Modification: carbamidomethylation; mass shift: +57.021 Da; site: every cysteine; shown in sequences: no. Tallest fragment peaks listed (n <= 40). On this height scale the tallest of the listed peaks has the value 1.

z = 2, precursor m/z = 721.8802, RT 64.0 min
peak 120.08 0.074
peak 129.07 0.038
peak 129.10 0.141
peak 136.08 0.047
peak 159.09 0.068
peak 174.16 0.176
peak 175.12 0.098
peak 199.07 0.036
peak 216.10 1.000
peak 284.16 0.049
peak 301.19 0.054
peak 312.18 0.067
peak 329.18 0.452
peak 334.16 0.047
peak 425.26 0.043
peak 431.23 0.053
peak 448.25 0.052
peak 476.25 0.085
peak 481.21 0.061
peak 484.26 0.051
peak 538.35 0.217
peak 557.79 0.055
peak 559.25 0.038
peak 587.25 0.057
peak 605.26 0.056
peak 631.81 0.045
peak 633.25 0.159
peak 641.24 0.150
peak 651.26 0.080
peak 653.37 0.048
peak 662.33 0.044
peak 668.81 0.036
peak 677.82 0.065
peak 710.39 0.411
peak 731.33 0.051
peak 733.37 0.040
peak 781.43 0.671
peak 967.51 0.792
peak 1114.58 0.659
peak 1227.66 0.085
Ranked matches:
- TNIFWAGDLLHR, probability 99%
Calculated monoisotopic mass: 1441.7466 Da
Error: -0.5 ppm
Bonds covered: 10 of 11
Protein match: pH-regulated antigen PRA1 (PRA1, P87020)
Ions assigned:
- 120.08: imm F
- 129.07: AG internal
- 159.09: imm W
- 175.12: y1
- 199.07: b2-NH3
- 216.10: b2
- 301.19: a3
- 312.18: y2
- 329.18: b3
- 334.16: FW internal
- 425.26: y3
- 448.25: a4
- 476.25: b4
- 484.26: y8^2
- 538.35: y4
- 557.79: y9^2
- 653.37: y5
- 662.33: b5
- 710.39: y6
- 733.37: b6
- 781.43: y7
- 967.51: y8
- 1114.58: y9
- 1227.66: y10

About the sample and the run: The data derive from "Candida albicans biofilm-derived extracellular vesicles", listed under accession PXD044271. The sample originates from Candida albicans. Biofilm EVs (20 µg protein) lysed in SDS with sonication, TCA precipitated, SP3 bead cleanup, DTT/IAA, Trypsin/Lys-C digestion; nanoLC (PepMap C18) coupled to Q Exactive, data-dependent MS/MS, Mascot search against Swiss-Prot Fungi. Conditions of this sample: strain: SC5314; material: biofilm-derived extracellular vesicles; medium: RPMI 1640 with HEPES; time: 48 h biofilm growth. The proteins underwent trypsin digestion. The experiment used Q Exactive HF as its mass spectrometer.